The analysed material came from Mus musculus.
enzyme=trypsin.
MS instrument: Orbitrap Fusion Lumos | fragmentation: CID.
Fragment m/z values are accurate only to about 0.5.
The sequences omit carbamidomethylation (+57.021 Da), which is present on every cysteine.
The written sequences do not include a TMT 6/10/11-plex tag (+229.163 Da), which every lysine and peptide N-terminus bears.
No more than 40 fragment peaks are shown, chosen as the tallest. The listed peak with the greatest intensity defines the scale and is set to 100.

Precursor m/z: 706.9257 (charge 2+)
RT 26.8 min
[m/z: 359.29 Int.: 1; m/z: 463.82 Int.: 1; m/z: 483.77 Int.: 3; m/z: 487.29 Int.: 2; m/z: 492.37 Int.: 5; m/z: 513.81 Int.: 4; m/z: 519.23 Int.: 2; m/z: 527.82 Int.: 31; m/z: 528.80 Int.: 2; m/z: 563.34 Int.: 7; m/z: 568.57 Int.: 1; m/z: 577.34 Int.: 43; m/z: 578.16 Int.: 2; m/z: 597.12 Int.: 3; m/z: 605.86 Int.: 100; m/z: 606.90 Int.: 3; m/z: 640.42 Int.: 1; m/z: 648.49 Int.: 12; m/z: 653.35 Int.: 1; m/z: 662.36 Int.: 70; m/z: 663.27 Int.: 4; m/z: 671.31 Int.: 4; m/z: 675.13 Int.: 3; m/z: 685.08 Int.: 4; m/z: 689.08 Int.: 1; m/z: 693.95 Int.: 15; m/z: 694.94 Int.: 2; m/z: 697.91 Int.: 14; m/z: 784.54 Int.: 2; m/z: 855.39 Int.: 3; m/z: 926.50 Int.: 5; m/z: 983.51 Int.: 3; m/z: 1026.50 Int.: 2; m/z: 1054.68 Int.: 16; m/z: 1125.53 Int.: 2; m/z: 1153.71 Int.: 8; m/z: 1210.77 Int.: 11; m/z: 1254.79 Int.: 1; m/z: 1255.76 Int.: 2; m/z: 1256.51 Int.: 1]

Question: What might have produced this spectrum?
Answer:
1. TRPTVAAGAVGLA, secure

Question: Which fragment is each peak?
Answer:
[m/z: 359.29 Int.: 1 unknown; m/z: 463.82 Int.: 1 unknown; m/z: 483.77 Int.: 3 unknown; m/z: 487.29 Int.: 2 unknown; m/z: 492.37 Int.: 5 b_8++; m/z: 513.81 Int.: 4 unknown; m/z: 519.23 Int.: 2 unknown; m/z: 527.82 Int.: 31 b_9++; m/z: 528.80 Int.: 2 unknown; m/z: 563.34 Int.: 7 unknown; m/z: 568.57 Int.: 1 unknown; m/z: 577.34 Int.: 43 b_10++; m/z: 578.16 Int.: 2 unknown; m/z: 597.12 Int.: 3 unknown; m/z: 605.86 Int.: 100 b_11++; m/z: 606.90 Int.: 3 unknown; m/z: 640.42 Int.: 1 unknown; m/z: 648.49 Int.: 12 unknown; m/z: 653.35 Int.: 1 unknown; m/z: 662.36 Int.: 70 b_12++; m/z: 663.27 Int.: 4 unknown; m/z: 671.31 Int.: 4 unknown; m/z: 675.13 Int.: 3 unknown; m/z: 685.08 Int.: 4 unknown; m/z: 689.08 Int.: 1 unknown; m/z: 693.95 Int.: 15 unknown; m/z: 694.94 Int.: 2 unknown; m/z: 697.91 Int.: 14 parent-H2O++; m/z: 784.54 Int.: 2 unknown; m/z: 855.39 Int.: 3 b_6; m/z: 926.50 Int.: 5 unknown; m/z: 983.51 Int.: 3 b_8; m/z: 1026.50 Int.: 2 unknown; m/z: 1054.68 Int.: 16 b_9; m/z: 1125.53 Int.: 2 unknown; m/z: 1153.71 Int.: 8 b_10; m/z: 1210.77 Int.: 11 b_11; m/z: 1254.79 Int.: 1 unknown; m/z: 1255.76 Int.: 2 unknown; m/z: 1256.51 Int.: 1 unknown]

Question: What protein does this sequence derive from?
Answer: Medium-chain specific acyl-CoA dehydrogenase, mitochondrial (Acadm, P45952), residues 280 to 292.